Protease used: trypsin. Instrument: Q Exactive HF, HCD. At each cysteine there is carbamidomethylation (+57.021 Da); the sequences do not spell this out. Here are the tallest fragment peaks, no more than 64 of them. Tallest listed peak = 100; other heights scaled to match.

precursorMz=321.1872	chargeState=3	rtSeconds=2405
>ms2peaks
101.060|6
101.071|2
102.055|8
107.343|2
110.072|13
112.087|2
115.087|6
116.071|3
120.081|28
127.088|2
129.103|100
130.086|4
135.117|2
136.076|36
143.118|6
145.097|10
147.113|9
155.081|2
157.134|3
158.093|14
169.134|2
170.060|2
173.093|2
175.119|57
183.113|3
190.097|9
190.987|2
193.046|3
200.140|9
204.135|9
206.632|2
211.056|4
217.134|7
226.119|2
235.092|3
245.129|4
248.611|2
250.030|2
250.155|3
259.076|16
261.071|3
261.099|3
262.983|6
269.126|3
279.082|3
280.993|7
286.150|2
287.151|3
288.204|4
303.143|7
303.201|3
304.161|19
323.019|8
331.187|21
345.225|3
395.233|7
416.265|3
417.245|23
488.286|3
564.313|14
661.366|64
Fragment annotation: y1+ +R (175.119); y2+ +E (304.161); y3+ +L (417.245); y4+ +F (564.313); y5+ +P (661.366); y5++ (331.187); y6++ +K (395.233); b2+ +TA (173.093); y1-NH3+ (158.093); y2-H2O+ (286.150); b2-H2O+ (155.081); a2+ (145.097); internal AK (200.140); internal PF-CO (217.134); internal PF (245.129); immonium E (102.055); immonium R-NH3 (112.087); immonium F (120.081)
Best match: TAKPFLER
Reliability: very high
Also possible: none
Monoisotopic mass: 960.5393 Da
Intensity explained: 48%
Bonds covered: 6 of 7
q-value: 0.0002
Neutral mass: 960.540 Da
Residues whose order the peaks leave open: T1-A2